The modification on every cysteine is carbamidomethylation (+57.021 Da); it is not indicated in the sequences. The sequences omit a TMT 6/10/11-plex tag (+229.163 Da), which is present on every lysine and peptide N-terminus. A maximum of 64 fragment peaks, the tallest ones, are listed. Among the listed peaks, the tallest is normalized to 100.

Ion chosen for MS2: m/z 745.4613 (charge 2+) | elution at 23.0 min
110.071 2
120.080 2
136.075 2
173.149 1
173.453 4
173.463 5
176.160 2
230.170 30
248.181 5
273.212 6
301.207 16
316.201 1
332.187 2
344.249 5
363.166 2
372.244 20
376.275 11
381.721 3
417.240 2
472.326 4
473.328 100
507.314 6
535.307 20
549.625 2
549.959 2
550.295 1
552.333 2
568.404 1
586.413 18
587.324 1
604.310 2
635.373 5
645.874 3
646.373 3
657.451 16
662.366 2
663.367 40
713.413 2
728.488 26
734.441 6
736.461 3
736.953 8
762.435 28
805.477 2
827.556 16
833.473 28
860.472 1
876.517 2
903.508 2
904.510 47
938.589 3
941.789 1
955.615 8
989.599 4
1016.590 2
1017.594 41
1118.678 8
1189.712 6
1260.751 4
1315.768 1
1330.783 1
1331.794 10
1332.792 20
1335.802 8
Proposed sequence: AAYQVAALPK
Probability: 0.99
Theoretical neutral mass: 1488.9070 Da | Cleavages seen: 9 of 9 | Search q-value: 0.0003 | Measured neutral mass: 1488.908 Da
Identified fragments:
473.328  y2
904.510  b7
1017.594  b8
663.367  b4
230.170  whole tag
762.435  b5
833.473  b6
728.488  y5
372.244  b2
535.307  b3
586.413  y3
657.451  y4
301.207  b1
827.556  y6
376.275  y1
955.615  y7
1118.678  y8
736.953  precursor-NH3^2
273.212  a1
1189.712  y9
507.314  a3
734.441  a5
635.373  a4
344.249  a2
989.599  a8
736.461  precursor-H2O^2
938.589  y7-NH3
876.517  a7
136.075  immonium Y
805.477  a6
363.166  int(AYQ)
568.404  y3-H2O

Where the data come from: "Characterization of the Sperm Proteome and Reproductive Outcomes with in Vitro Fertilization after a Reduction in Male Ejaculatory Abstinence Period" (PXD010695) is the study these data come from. Sampled organism(s): Homo sapiens. Digestion enzyme: trypsin. The peptide ions were fragmented by HCD; the mass spectrometer was Orbitrap Fusion.